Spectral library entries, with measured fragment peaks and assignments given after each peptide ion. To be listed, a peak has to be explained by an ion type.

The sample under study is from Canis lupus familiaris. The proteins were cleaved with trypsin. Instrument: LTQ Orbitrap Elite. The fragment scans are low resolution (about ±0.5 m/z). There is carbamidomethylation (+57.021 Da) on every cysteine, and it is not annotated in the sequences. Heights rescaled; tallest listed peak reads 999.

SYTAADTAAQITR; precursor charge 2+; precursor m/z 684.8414
mz[276.1]=238 y2
mz[334.1]=92 b3-H2O
mz[352.1]=109 b3
mz[389.3]=319 y3
mz[405.1]=239 b4-H2O
mz[423.2]=67 b4
mz[476.3]=188 b5-H2O
mz[494.2]=189 b5
mz[517.3]=425 y4
mz[559.7]=356 y11^2
mz[588.4]=661 y5
mz[609.3]=84 b6
mz[659.4]=368 y6
mz[675.7]=575 precursor-H2O^2
mz[692.2]=86 b7-H2O
mz[710.3]=227 b7
mz[760.5]=437 y7
mz[763.4]=259 b8-H2O
mz[764.2]=63 b8-H2O isotope
mz[781.4]=269 b8
mz[834.3]=94 b9-H2O
mz[852.4]=152 b9
mz[857.5]=93 y8-H2O
mz[875.5]=999 y8
mz[928.5]=203 y9-H2O
mz[946.5]=493 y9
mz[947.4]=114 y9 isotope
mz[962.6]=66 b10-H2O
mz[963.5]=129 b10-NH3
mz[980.6]=143 b10
mz[1017.7]=132 y10
mz[1075.5]=121 b11-H2O
mz[1093.5]=195 b11
mz[1118.6]=166 y11
mz[1176.5]=96 b12-H2O
mz[1194.6]=285 b12
mz[1195.7]=64 b12 isotope
Probability: 0.99

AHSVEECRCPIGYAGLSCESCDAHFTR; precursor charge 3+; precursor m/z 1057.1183
mz[560.3]=122 y4
mz[631.3]=349 y5
mz[632.3]=125 y5 isotope
mz[653.1]=148 b6
mz[685.4]=93 y11^2
mz[699.0]=215 b12^2
mz[780.4]=174 b13^2
mz[805.8]=108 y14^2
mz[815.8]=117 b14^2
mz[844.6]=220 b15^2
mz[892.1]=126 b16-H2O^2
mz[901.1]=294 b16^2
mz[906.5]=177 y7
mz[907.6]=124 y7 isotope
mz[916.2]=93 y16^2
mz[969.6]=166 b8
mz[993.4]=281 y8
mz[994.6]=142 y8 isotope
mz[1024.5]=140 b18^2
mz[1122.6]=89 y9
mz[1132.6]=127 b20^2
mz[1270.5]=184 b22^2
mz[1282.4]=191 y10
mz[1339.6]=115 b11
mz[1340.7]=92 b11 isotope
mz[1351.5]=97 y11-H2O
mz[1369.5]=416 y11
mz[1370.6]=306 y11 isotope
mz[1374.4]=116 b24^2
mz[1437.8]=351 y24^2
mz[1481.4]=999 y25^2
mz[1482.8]=214 y12
mz[1539.6]=165 y13
mz[1540.7]=90 y13 isotope
mz[1559.8]=115 b13
mz[1630.8]=106 b14
mz[1830.8]=188 y16
Probability: 0.99